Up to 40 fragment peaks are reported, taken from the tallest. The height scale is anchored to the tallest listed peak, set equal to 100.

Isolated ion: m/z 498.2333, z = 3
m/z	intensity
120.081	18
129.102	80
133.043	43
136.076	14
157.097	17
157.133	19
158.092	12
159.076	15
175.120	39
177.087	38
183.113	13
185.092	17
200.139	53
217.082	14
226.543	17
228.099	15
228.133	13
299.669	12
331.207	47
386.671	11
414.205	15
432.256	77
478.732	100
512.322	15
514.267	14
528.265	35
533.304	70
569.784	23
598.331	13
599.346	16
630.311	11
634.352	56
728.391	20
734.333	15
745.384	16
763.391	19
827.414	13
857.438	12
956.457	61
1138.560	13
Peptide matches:
* ALHRGYEEVTC[+57.0215]SA: 90%
Mods: carbamidomethylation on C11
Error: +0.3 ppm
Matched intensity: 33%
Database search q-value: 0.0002
Protein: 2-oxoacid:acceptor oxidoreductase, gamma subunit, pyruvate/2-ketoisovalerate family (Ferpe_1203, H9UCP8)
Precursor neutral mass: 1491.678 Da
Fragment assignments:
177.087 → y2
827.414 → b7
956.457 → b8
478.732 → b8^2
528.265 → b9^2
159.076 → y2-H2O
1138.560 → b10-H2O
569.784 → b10-H2O^2
157.133 → a2
133.043 → Imm-C(cam)
136.076 → Imm-Y

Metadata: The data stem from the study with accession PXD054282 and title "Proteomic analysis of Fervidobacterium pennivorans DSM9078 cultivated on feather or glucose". Sample from Fervidobacterium pennivorans DSM 9078. The study asks which enzymes the thermophilic anaerobe Fervidobacterium pennivorans DSM 9078 uses to degrade chicken feather keratin. Cells were grown with feather or glucose as the sole carbon source, and both the cellular proteome and the exoproteome were analysed by label-free shotgun proteomics. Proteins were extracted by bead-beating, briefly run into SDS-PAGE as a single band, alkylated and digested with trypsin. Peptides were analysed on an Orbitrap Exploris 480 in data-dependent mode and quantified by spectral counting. The sample: strain: DSM 9078; genome: CP003260. The digestion used trypsin. Acquisition was done on Orbitrap Exploris 480.